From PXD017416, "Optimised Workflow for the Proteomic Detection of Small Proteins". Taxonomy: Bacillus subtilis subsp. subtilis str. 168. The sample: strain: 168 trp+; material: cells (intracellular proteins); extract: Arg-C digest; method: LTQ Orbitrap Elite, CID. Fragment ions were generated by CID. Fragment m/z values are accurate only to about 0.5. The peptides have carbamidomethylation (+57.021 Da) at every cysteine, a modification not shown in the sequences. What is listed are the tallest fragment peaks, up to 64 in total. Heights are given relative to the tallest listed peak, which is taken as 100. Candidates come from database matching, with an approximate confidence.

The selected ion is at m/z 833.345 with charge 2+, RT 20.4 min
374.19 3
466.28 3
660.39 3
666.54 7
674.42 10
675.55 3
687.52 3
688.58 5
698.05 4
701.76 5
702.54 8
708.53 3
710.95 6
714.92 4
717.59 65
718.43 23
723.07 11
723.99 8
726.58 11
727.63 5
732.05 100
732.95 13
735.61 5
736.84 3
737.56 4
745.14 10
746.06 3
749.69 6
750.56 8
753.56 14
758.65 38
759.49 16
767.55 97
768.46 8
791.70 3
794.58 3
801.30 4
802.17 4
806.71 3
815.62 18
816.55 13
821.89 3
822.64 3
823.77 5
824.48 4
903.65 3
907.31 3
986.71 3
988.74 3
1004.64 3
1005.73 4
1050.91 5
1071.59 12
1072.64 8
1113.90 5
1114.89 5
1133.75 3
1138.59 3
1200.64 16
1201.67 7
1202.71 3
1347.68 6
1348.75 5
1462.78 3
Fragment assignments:
  466.28 y4
  674.42 b12++
  698.05 y12++
  723.07 b13-H2O++
  732.05 b13++
  758.65 y6 or b14-H2O++
  767.55 b14++
  794.58 b8
  824.48 precursor-H2O++
  1071.59 b10
  1072.64 b10 isotope
  1138.59 y9
  1200.64 b11
  1201.67 b11 isotope
  1347.68 b12
  1348.75 b12 isotope
  1462.78 b13
Candidate peptides: {"SAIANAEHNYEM[Oxidation]DAN": 0.95}
Modifications: oxidation on M12 | Formula: C67H100N20O28S | Calculated monoisotopic mass: 1664.6737 Da | Explained intensity: 49% | Source protein: Large ribosomal subunit protein uL22 (rplV, P42060) | Protein positions: 53-67 | Protein's organism: Bacillus subtilis | Observed mass: 1664.675 Da | Order not fixed by the main ion series: S1-I3, A4-A6, E7-H8, N9-Y10